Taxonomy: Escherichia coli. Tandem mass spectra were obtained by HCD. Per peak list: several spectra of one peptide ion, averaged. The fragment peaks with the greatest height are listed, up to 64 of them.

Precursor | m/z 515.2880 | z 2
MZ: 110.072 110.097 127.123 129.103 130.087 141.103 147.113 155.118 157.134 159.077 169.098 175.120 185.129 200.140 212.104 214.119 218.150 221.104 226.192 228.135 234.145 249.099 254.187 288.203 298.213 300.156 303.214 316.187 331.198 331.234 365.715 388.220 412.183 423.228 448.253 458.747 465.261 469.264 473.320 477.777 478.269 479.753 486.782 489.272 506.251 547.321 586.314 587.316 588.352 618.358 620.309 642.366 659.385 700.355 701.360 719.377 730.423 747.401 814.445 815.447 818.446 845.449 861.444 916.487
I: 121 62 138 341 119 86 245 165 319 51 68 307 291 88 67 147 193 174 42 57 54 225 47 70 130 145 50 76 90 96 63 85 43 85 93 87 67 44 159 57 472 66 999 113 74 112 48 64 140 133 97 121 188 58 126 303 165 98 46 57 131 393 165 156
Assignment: LADAADAVKR (99%)
PTMs: none | Chemical formula: C43H76N14O15 | Explained intensity: 28% | Cleavages seen: 8 of 9 | Order taken from the database: A7-V8
Identified fragments:
157.134: a(2)
175.120: y(1)
185.129: b(2)
300.156: b(3)
303.214: y(2)
365.715: y(7)++
423.228: y(8)++
458.747: y(9)++
473.320: y(4)
588.352: y(5)
659.385: y(6)
730.423: y(7)
845.449: y(8)
916.487: y(9)